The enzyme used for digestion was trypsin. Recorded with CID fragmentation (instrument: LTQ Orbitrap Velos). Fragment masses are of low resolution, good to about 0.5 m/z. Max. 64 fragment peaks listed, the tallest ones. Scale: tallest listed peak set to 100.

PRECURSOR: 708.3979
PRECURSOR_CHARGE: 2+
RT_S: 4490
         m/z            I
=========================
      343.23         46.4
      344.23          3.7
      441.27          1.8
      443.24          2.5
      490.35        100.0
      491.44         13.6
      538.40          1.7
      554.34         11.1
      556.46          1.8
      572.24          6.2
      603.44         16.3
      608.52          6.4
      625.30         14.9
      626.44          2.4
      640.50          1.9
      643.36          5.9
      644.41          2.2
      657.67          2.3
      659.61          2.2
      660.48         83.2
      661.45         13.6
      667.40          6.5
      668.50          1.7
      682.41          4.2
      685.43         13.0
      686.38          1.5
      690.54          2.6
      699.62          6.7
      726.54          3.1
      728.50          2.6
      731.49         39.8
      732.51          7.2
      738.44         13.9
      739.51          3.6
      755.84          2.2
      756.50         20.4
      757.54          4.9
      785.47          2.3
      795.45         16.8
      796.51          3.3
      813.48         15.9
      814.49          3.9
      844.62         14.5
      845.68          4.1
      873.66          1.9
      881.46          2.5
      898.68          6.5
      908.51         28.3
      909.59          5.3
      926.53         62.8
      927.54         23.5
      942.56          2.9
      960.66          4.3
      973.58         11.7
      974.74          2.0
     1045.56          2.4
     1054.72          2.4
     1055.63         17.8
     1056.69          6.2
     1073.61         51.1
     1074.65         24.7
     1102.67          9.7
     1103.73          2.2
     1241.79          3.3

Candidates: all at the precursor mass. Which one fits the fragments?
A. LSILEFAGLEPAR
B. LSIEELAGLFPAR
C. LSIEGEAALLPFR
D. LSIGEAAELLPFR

B, that is, LSIEELAGLFPAR.

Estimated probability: 99%
What each peak is:
- y3, 343.23
- b4, 443.24
- y4, 490.35
- y4 isotope, 491.44
- b5-H2O, 554.34
- b5, 572.24
- y5, 603.44
- y11^2+, 608.52
- y6, 660.48
- y6 isotope, 661.45
- b6-H2O, 667.40
- b6-H2O isotope, 668.50
- b6, 685.43
- b6 isotope, 686.38
- precursor-H2O^2+, 699.62
- a7, 728.50
- y7, 731.49
- y7 isotope, 732.51
- b7-H2O, 738.44
- b7-H2O isotope, 739.51
- b7, 756.50
- b7 isotope, 757.54
- a8, 785.47
- b8-H2O, 795.45
- b8-H2O isotope, 796.51
- b8, 813.48
- b8 isotope, 814.49
- y8, 844.62
- y8 isotope, 845.68
- a9, 898.68
- b9-H2O, 908.51
- b9-H2O isotope, 909.59
- b9, 926.53
- b9 isotope, 927.54
- y9, 973.58
- y9 isotope, 974.74
- b10-H2O, 1055.63
- b10-H2O isotope, 1056.69
- b10, 1073.61
- b10 isotope, 1074.65
- y10, 1102.67
- y10 isotope, 1103.73
- b12, 1241.79